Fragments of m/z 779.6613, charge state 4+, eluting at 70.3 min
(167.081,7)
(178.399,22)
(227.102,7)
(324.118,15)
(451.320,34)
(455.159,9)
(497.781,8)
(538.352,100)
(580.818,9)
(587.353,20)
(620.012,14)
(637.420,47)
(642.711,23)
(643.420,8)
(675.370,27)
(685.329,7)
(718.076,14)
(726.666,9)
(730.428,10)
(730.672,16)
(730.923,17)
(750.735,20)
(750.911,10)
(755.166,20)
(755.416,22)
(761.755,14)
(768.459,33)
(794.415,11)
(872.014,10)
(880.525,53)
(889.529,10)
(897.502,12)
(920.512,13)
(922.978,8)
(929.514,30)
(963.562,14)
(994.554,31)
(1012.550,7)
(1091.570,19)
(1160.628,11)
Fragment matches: y(1) (451.320), y(2) (538.352), y(3) (637.420), y(4) (768.459), y(5) (897.502), y(6) (994.554), y(6)²⁺ (497.781), b(4)²⁺ (587.353), b(10)²⁺ (929.514), b(10)³⁺ (620.012), y(8)-H3PO4 (1160.628), y(8)-H3PO4²⁺ (580.818), y(14)-H3PO4²⁺ (922.978), b(3)-H3PO4 (643.420), b(10)-H3PO4²⁺ (880.525), b(10)-H2O²⁺ (920.512), b(12)-H3PO4²⁺ (1012.550), parent-H3PO4⁴⁺ (755.166), int(PE) (227.102), int(PPFQTN) (685.329), int(S[Phospho]K[TMTpro]PP) (794.415), parent-H3PO4⁴⁺ isotope (755.416)
Likeliest peptide: [TMTpro]-RLS[Phospho]K[TMTpro]PPFQTNPS[Phospho]PEMVSK[TMTpro], almost certain, 98%
Intensity explained: 65%; From protein: AT-rich interactive domain-containing protein 4B (ARID4B, Q4LE39); Neutral mass: 3114.616 Da; Residues whose order the peaks leave open: R1-K4, P5-N10, P11-S12

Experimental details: Organism of origin: Homo sapiens. Conditions of this sample: extract: phosphopeptide enrichment (Fe-NTA). Digestion protease: trypsin. Measured on Orbitrap Fusion Lumos (HCD).